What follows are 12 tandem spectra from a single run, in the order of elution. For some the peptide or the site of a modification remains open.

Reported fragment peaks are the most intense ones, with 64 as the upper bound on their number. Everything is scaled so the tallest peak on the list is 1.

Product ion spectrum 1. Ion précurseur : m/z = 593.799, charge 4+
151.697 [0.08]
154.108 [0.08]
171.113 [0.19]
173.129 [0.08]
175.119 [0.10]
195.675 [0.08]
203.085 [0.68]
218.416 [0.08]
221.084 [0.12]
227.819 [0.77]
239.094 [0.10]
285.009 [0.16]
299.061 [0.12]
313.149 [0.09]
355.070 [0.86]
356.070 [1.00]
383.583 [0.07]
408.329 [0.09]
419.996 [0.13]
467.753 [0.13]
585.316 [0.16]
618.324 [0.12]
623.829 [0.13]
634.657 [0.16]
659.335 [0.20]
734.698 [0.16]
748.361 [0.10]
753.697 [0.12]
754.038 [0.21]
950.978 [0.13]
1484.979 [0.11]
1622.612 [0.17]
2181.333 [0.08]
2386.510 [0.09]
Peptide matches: {"LGDSVTTDHISPAGSFKADTPAGK": "strong"}
Modified residues: none
Assigned peaks: 659.335 is y7, 467.753 is y9 2+ +FK, 623.829 is y13 2+, 950.978 is y19 2+, 734.698 is y22 3+ +DSV, 753.697 is y23 3+ +G, 171.113 is b2 +LG, 754.038 is y23 3+ isotope

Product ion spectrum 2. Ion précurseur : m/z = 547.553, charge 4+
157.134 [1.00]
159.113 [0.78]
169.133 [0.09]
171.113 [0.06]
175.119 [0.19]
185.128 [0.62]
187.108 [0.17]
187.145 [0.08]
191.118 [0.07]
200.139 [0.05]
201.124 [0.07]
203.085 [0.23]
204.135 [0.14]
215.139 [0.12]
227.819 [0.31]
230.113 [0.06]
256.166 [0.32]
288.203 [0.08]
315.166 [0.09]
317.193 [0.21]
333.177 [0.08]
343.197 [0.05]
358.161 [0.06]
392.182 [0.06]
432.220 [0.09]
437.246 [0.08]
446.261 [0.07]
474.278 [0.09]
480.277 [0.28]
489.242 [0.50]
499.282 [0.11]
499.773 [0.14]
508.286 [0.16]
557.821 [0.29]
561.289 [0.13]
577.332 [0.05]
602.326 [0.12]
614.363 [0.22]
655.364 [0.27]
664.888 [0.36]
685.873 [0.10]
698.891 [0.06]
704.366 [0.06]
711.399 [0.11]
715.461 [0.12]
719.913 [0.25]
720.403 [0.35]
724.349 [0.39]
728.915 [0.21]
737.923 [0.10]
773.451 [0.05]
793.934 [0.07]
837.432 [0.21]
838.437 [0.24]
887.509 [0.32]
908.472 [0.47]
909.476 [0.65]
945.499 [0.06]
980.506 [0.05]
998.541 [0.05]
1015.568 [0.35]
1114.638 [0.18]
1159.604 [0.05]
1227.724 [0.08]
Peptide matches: {"VAKYNQLLRIEEQLGDAAR": "very strong"}
Modified residues: none
Assigned peaks: 175.119 is y1 +R, 317.193 is y3 +AA, 432.220 is y4 +D, 489.242 is y5 +G, 602.326 is y6 +L, 685.873 is y12 2+, 171.113 is b2 +VA, 704.366 is b6, 664.888 is b11 2+, 720.403 is b12-H2O 2+

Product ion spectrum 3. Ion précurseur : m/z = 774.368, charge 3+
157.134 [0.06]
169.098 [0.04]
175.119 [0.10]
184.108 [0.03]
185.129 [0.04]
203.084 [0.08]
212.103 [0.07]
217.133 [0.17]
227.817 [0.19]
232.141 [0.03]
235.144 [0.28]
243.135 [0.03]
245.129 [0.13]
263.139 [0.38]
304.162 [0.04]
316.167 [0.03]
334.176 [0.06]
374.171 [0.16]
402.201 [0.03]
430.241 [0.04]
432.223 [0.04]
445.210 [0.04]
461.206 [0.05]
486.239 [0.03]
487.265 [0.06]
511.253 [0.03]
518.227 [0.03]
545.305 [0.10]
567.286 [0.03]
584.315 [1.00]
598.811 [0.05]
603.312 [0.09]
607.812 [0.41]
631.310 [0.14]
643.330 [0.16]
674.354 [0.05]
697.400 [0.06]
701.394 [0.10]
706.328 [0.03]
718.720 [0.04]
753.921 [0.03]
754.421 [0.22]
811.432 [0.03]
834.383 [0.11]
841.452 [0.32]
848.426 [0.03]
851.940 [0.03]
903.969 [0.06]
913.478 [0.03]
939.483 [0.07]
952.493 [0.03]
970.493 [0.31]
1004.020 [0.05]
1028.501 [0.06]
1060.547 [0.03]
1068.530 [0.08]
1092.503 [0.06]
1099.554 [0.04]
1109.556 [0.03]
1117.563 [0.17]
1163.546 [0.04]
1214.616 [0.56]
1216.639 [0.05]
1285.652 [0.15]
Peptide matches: {"MPSAVGYQPNLADEM(ox)GVLQER": "strong"}
Modified residues: oxidation on M15
Assigned peaks: 175.119 is y1 +R, 304.162 is y2 +E, 432.223 is y3 +Q, 545.305 is y4 +L, 701.394 is y6 +GV, 848.426 is y7 +M(ox), 1092.503 is y9 +DE, 1163.546 is y10 +A, 486.239 is b5, 706.328 is b7 +GY, 834.383 is b8 +Q, 913.478 is y8-CH4SO, 1028.501 is y9-CH4SO

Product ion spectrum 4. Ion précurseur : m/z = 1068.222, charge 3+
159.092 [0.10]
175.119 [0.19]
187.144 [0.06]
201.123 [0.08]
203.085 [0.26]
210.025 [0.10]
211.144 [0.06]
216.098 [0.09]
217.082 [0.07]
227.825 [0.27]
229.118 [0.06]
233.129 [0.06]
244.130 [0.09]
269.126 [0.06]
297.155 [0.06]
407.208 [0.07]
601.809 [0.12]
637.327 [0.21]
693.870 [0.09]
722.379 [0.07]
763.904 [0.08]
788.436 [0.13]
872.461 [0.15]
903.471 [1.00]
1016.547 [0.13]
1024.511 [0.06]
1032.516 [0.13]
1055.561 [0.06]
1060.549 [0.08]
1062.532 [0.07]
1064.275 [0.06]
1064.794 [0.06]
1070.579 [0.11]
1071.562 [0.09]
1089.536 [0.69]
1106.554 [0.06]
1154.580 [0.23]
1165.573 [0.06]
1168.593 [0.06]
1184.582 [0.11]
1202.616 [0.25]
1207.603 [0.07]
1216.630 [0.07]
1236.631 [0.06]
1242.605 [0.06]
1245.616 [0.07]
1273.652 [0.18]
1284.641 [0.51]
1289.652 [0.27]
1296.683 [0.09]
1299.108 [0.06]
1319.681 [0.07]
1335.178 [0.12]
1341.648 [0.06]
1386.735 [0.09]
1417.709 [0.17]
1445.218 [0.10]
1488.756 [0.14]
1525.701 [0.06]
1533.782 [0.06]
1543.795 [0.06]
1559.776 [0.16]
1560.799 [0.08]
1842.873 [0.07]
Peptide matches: {"SMATGKLVDIGEAIGTVAAQSIGEPGTQLTMR": "strong"}
Modified residues: none
Assigned peaks: 175.119 is y1 +R, 407.208 is y3 +TM, 1032.516 is y9, 1089.536 is y10 +G, 1289.652 is y12 +SI, 1417.709 is y13 +Q, 1488.756 is y14 +A, 1559.776 is y15 +A, 788.436 is b8, 903.471 is b9 +D, 1016.547 is b10 +I, 1202.616 is b12 +GE, 601.809 is b12 2+, 1273.652 is b13 +A, 637.327 is b13 2+, 1386.735 is b14 +I, 693.870 is b14 2+, 722.379 is b15 2+ +G, 1055.561 is b11-H2O, 763.904 is b16-H2O 2+, 201.123 is internal TV, 203.085 is internal MA, 216.098 is internal QS, 229.118 is internal DI

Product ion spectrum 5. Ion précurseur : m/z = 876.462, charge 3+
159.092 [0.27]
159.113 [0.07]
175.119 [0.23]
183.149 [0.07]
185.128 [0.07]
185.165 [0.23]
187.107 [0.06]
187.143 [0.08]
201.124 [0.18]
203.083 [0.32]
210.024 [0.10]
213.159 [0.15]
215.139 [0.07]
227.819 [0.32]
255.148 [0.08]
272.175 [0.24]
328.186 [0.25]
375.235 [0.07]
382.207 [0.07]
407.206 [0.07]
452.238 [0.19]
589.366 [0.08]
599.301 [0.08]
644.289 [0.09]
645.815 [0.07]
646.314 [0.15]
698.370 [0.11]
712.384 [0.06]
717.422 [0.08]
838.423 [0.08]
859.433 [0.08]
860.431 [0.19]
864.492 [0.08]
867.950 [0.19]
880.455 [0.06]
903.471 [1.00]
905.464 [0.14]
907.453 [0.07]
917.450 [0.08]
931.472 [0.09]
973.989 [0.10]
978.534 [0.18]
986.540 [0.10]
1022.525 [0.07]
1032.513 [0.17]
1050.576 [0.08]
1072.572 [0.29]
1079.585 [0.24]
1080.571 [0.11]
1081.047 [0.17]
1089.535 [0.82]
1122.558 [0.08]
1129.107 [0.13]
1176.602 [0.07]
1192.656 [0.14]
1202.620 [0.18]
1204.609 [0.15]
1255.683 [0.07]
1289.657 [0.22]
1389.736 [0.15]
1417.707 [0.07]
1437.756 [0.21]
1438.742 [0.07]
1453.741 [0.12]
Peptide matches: {"LVDIGEAIGTVAAQSIGEPGTQLTMR": "strong"}
Modified residues: none
Assigned peaks: 175.119 is y1 +R, 407.206 is y3 +TM, 903.471 is y8, 452.238 is y8 2+, 1032.513 is y9 +E, 1089.535 is y10 +G, 1202.620 is y11 +I, 1289.657 is y12 +S, 1417.707 is y13 +Q, 880.455 is y17 2+, 213.159 is b2 +LV, 328.186 is b3 +D, 698.370 is b7, 1050.576 is b11-H2O, 1192.656 is b13-H2O, 185.165 is a2, 185.128 is internal AI, 187.143 is internal LT-CO, 201.124 is internal TV, 215.139 is internal LT

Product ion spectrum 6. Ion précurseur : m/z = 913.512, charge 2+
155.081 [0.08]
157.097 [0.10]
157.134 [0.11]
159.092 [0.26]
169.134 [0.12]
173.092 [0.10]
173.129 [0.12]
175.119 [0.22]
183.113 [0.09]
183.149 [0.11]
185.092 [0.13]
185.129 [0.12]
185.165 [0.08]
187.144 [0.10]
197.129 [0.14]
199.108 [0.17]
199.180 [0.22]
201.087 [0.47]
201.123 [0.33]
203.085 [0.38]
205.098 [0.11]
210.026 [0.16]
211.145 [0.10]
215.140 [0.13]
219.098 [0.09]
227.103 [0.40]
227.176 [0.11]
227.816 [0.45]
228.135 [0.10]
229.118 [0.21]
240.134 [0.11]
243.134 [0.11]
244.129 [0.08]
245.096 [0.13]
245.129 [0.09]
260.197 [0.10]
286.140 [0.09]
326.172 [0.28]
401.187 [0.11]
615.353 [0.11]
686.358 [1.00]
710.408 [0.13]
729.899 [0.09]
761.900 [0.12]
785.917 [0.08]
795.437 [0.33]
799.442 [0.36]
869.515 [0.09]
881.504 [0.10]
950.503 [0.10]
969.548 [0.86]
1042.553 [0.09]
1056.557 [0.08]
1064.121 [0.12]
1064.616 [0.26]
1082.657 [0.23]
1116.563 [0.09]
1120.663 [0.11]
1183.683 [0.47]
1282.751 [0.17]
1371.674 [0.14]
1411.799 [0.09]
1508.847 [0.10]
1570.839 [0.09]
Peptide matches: {"FGLPEVTLGLLPGGGGVSR": "very strong"}
Modified residues: none
Assigned peaks: 175.119 is y1 +R, 686.358 is y8, 799.442 is y9 +L, 969.548 is y11 +GL, 1183.683 is y13 +TL, 1282.751 is y14 +V, 1411.799 is y15 +E, 1508.847 is y16 +P, 205.098 is b2 +FG, 1064.616 is y12-H2O, 244.129 is internal GVS, 326.172 is internal PEV

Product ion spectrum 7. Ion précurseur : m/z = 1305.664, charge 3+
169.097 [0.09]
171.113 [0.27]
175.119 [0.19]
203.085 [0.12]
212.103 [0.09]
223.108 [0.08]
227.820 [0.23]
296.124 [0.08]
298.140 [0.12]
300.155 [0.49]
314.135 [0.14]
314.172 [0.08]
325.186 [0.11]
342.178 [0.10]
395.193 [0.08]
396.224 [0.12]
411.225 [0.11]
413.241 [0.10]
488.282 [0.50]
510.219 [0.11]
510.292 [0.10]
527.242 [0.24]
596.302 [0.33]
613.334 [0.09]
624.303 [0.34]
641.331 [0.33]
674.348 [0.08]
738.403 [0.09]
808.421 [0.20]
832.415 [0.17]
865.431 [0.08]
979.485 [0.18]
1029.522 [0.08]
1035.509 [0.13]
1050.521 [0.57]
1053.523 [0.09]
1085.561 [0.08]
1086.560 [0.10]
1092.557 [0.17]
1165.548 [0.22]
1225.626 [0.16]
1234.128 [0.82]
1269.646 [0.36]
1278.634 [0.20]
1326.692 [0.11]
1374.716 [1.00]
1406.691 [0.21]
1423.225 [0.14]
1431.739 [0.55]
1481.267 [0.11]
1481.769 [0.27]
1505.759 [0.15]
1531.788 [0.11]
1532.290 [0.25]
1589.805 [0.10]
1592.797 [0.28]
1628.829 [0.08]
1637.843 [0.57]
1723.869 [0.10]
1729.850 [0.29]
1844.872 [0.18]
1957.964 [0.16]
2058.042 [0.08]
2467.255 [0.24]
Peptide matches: {"VAELGGNPDTVNPLAPAELVIDHSVQIDAFGTADAIER": "very strong"}
Modified residues: none
Assigned peaks: 175.119 is y1 +R, 488.282 is y4 +AIE, 674.348 is y6 +AD, 832.415 is y8 +GT, 979.485 is y9 +F, 1050.521 is y10 +A, 1165.548 is y11 +D, 1278.634 is y12 +I, 1406.691 is y13 +Q, 1505.759 is y14 +V, 1592.797 is y15 +S, 1729.850 is y16 +H, 865.431 is y16 2+, 1844.872 is y17 +D, 1957.964 is y18 +I, 1085.561 is y20 2+ +LV, 2467.255 is y23 +PAE, 1234.128 is y23 2+, 1269.646 is y24 2+ +A, 1374.716 is y26 2+ +PL, 1431.739 is y27 2+ +N, 1481.267 is y28 2+ +V, 1531.788 is y29 2+ +T, 1637.843 is y31 2+ +PD, 171.113 is b2 +VA, 300.155 is b3 +E, 413.241 is b4 +L, 641.331 is b7 +GGN, 1053.523 is b11, 1423.225 is y27-NH3 2+, 1628.829 is y31-H2O 2+, 624.303 is b7-NH3, 1035.509 is b11-H2O, 613.334 is a7, 169.097 is internal AP, 212.103 is internal NP, 296.124 is internal PDT-H2O, 298.140 is internal PAE, 314.135 is internal PDT, 314.172 is internal AEL, 325.186 is internal NPL, 342.178 is internal LGGN, 396.224 is internal NPLA, 411.225 is internal PAEL, 510.292 is internal PAELV, 527.242 is internal PDTVN, 1481.769 is y28 2+ isotope, 1532.290 is y29 2+ isotope

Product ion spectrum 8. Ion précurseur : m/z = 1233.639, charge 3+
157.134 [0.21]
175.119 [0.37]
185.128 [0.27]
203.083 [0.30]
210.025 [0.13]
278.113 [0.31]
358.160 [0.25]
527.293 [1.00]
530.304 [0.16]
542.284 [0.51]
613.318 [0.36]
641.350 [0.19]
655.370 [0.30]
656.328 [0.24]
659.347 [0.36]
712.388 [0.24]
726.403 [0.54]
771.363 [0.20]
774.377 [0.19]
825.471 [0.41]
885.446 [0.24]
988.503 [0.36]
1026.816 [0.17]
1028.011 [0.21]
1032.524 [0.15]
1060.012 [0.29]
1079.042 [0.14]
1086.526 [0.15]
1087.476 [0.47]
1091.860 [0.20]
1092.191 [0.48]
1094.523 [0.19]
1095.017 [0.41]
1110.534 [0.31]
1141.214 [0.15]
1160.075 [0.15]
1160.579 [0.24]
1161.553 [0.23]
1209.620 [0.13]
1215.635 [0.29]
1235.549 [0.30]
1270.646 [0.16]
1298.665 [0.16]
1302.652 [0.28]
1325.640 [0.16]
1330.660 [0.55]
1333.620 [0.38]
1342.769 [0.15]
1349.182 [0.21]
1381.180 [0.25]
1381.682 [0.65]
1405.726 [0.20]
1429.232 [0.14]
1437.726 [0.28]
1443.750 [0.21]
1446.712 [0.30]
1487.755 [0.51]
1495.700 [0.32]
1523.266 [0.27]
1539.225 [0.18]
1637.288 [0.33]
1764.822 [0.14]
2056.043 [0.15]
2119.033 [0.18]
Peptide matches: {"AILEDLAVLTGGQVVTPDM(ox)GMKLDQVTLDELGNAR": "weak", "AILEDLAVLTGGQVVTPDMGM(ox)KLDQVTLDELGNAR": "weak"}
Localization is not certain.
Assigned peaks (best match): 175.119 is y1 +R, 530.304 is y5, 659.347 is y6 +E, 774.377 is y7 +D, 988.503 is y9 +TL, 1215.635 is y11 +QV, 1330.660 is y12 +D, 1443.750 is y13 +L, 2119.033 is y19, 1060.012 is y19 2+, 1110.534 is y20 2+ +T, 1160.075 is y21 2+ +V, 1209.620 is y22 2+ +V, 1381.180 is y26 2+, 1437.726 is y27 2+ +L, 185.128 is b2 +AI, 542.284 is b5 +LED, 655.370 is b6 +L, 726.403 is b7 +A, 825.471 is b8 +V, 1028.011 is y19-CH4SO 2+, 1349.182 is y26-CH4SO 2+, 1405.726 is y27-CH4SO 2+, 1429.232 is y27-NH3 2+, 157.134 is a2, 358.160 is internal LED, 1160.579 is y21 2+ isotope, 1381.682 is y26 2+ isotope
Further peaks fit a co-eluting peptide: TREGNDLVFEMDEAGVFGDTALVFGQMDEPPGTR, 3+, precursor 1234.23. Ions: 527.293 is y5, 771.363 is y7, 885.446 is b8, 1161.553 is b10, 1333.620 is y12, 1446.712 is y13

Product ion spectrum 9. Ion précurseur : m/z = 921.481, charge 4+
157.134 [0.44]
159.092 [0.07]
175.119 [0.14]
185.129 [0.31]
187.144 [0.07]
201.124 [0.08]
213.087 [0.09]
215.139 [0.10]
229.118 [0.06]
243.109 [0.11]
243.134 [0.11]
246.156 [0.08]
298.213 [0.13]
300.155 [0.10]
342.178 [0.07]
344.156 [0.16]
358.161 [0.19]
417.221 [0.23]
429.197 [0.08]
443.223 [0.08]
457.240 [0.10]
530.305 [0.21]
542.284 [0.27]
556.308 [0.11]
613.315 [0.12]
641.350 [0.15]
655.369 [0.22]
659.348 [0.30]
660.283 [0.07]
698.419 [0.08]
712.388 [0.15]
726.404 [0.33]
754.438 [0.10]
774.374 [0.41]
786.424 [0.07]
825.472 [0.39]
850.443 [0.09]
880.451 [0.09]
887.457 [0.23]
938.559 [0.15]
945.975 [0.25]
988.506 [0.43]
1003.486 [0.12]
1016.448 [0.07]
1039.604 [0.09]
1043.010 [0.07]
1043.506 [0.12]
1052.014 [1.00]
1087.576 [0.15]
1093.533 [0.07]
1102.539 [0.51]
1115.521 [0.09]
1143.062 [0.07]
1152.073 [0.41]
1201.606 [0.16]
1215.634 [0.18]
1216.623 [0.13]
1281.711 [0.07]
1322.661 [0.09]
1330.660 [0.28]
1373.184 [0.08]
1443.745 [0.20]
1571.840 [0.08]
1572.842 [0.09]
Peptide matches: {"AILEDLAVLTGGQVVTPDMGMKLDQVTLDELGNAR": "very strong"}
Modified residues: none
Assigned peaks: 175.119 is y1 +R, 246.156 is y2 +A, 417.221 is y4 +GN, 530.305 is y5 +L, 659.348 is y6 +E, 774.374 is y7 +D, 887.457 is y8 +L, 988.506 is y9 +T, 1087.576 is y10 +V, 1215.634 is y11 +Q, 1330.660 is y12 +D, 1443.745 is y13 +L, 1571.840 is y14 +K, 786.424 is y14 2+, 880.451 is y16 2+ +GM, 945.975 is y17 2+ +M, 1003.486 is y18 2+ +D, 1052.014 is y19 2+ +P, 1102.539 is y20 2+ +T, 1152.073 is y21 2+ +V, 1201.606 is y22 2+ +V, 1322.661 is y25 2+ +GGQ, 1373.184 is y26 2+ +T, 185.129 is b2 +AI, 298.213 is b3 +L, 542.284 is b5 +ED, 655.369 is b6 +L, 726.404 is b7 +A, 825.472 is b8 +V, 938.559 is b9 +L, 1039.604 is b10 +T, 1281.711 is b13 +GGQ, 1043.010 is y19-H2O 2+, 1043.506 is y19-NH3 2+, 1093.533 is y20-H2O 2+, 1143.062 is y21-H2O 2+, 157.134 is a2, 187.144 is internal LT-CO, 201.124 is internal VT, 213.087 is internal PD, 215.139 is internal LT, 229.118 is internal DL, 243.109 is internal GGQ, 243.134 is internal LE, 300.155 is internal DLA, 342.178 is internal GGQV, 344.156 is internal TGGQ, 358.161 is internal LED, 429.197 is internal EDLA, 660.283 is internal PDMGMK, 1572.842 is y14 isotope

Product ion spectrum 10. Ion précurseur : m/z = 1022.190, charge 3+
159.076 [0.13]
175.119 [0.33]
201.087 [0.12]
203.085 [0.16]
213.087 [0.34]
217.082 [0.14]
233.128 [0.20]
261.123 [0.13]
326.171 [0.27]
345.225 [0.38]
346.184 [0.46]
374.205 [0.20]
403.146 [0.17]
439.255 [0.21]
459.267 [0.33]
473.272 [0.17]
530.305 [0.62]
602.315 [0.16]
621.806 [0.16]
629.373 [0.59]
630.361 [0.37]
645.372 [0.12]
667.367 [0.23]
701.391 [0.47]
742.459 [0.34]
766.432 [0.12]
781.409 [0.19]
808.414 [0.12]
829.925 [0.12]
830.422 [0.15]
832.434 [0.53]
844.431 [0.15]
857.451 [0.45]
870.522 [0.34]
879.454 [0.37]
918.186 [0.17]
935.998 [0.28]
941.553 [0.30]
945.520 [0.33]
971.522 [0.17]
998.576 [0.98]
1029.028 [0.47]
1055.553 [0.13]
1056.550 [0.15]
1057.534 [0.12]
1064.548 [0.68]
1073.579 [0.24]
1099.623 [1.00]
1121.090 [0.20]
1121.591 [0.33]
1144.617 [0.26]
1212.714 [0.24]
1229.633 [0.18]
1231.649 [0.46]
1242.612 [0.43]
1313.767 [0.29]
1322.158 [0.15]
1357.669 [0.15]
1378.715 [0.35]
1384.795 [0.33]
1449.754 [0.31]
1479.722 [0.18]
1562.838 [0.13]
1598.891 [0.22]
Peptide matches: {"LEFRVPDPSSNPYLAFSAQLMAGLDGIR": "very strong"}
Modified residues: none
Assigned peaks: 175.119 is y1 +R, 345.225 is y3 +GI, 630.361 is y6 +GLD, 701.391 is y7 +A, 832.434 is y8 +M, 945.520 is y9 +L, 1073.579 is y10 +Q, 1144.617 is y11 +A, 1231.649 is y12 +S, 1378.715 is y13 +F, 1449.754 is y14 +A, 1562.838 is y15 +L, 645.372 is b5, 857.451 is b7 +PD, 1242.612 is b11, 621.806 is b11 2+, 808.414 is b14 2+ +PYL, 1056.550 is y10-NH3, 374.205 is internal PYL

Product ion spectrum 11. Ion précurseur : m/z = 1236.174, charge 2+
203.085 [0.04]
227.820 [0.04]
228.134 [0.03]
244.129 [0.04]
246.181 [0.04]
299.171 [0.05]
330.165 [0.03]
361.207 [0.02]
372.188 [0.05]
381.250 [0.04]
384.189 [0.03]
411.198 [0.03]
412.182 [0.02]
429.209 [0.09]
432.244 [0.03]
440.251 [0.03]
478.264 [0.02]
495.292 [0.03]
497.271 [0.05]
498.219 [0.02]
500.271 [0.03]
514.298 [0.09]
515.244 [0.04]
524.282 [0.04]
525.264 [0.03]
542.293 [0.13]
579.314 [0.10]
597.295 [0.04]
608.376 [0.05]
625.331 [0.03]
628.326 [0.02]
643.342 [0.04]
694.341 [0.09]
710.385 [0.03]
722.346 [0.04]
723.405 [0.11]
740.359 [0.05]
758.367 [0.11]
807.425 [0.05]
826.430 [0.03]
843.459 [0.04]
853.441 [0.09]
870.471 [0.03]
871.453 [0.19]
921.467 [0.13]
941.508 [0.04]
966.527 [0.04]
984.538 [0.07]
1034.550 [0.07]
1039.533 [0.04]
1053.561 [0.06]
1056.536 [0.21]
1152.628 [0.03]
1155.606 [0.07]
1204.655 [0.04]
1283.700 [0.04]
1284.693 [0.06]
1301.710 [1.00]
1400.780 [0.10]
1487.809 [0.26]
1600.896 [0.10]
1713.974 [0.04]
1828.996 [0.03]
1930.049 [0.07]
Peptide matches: {"SGVQGITDLISVPGLINLDFADVK": "very strong"}
Modified residues: none
Assigned peaks: 246.181 is y2 +VK, 361.207 is y3 +D, 432.244 is y4 +A, 579.314 is y5 +F, 694.341 is y6 +D, 807.425 is y7 +L, 921.467 is y8 +N, 1034.550 is y9 +I, 1204.655 is y11 +GL, 1301.710 is y12 +P, 1400.780 is y13 +V, 1487.809 is y14 +S, 1600.896 is y15 +I, 1713.974 is y16 +L, 1828.996 is y17 +D, 1930.049 is y18 +T, 244.129 is b3 +SGV, 372.188 is b4 +Q, 429.209 is b5 +G, 542.293 is b6 +I, 643.342 is b7 +T, 758.367 is b8 +D, 871.453 is b9 +L, 984.538 is b10 +I, 1283.700 is y12-H2O, 1284.693 is y12-NH3, 411.198 is b5-H2O, 412.182 is b5-NH3, 524.282 is b6-H2O, 525.264 is b6-NH3, 625.331 is b7-H2O, 740.359 is b8-H2O, 853.441 is b9-H2O, 966.527 is b10-H2O, 1053.561 is b11-H2O, 1152.628 is b12-H2O, 514.298 is a6, 843.459 is a9, 228.134 is internal VQ, 299.171 is internal QGI, 330.165 is internal ITD, 381.250 is internal PGLI, 495.292 is internal PGLIN, 608.376 is internal PGLINL

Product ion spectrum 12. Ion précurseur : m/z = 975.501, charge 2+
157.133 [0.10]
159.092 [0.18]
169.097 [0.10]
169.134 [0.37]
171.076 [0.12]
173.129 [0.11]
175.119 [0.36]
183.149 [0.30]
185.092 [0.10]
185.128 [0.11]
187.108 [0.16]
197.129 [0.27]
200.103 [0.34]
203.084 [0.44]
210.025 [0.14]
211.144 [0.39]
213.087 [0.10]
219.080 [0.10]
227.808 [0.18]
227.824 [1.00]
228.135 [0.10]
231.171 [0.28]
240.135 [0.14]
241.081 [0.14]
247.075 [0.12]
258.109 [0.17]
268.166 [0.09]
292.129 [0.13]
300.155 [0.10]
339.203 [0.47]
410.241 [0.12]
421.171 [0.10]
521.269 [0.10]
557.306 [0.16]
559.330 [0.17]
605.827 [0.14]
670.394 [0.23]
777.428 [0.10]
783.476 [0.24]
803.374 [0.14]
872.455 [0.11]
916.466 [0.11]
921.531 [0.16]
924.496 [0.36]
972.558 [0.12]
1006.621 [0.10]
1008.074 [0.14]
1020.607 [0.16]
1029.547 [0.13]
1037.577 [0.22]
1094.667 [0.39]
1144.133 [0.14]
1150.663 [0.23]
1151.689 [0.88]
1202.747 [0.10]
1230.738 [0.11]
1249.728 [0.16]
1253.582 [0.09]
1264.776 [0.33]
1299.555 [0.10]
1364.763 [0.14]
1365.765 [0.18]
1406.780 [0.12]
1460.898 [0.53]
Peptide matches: {"DVENQDVLLFIDNIFR": "strong"}
Modified residues: none
Assigned peaks: 175.119 is y1 +R, 777.428 is y6, 924.496 is y7 +F, 1037.577 is y8 +L, 1150.663 is y9 +L, 1249.728 is y10 +V, 1364.763 is y11 +D, 187.108 is a2, 1365.765 is y11 isotope

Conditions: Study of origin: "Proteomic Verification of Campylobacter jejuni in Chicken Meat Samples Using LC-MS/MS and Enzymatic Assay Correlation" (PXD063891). Bacterial colonies isolated from retail chicken meat, screened with a chromogenic hippuricase assay for Campylobacter jejuni, were analysed by shotgun proteomics to verify species identity. Isolates with both positive and negative enzymatic results were included. Conditions of this sample: material: bacterial colonies isolated from retail chicken meat; medium: selective agar, microaerobic, 37 °C; extract: whole-cell lysate, in-gel trypsin digest. Digestion of the proteins employed trypsin. Spectra from Orbitrap Exploris 240.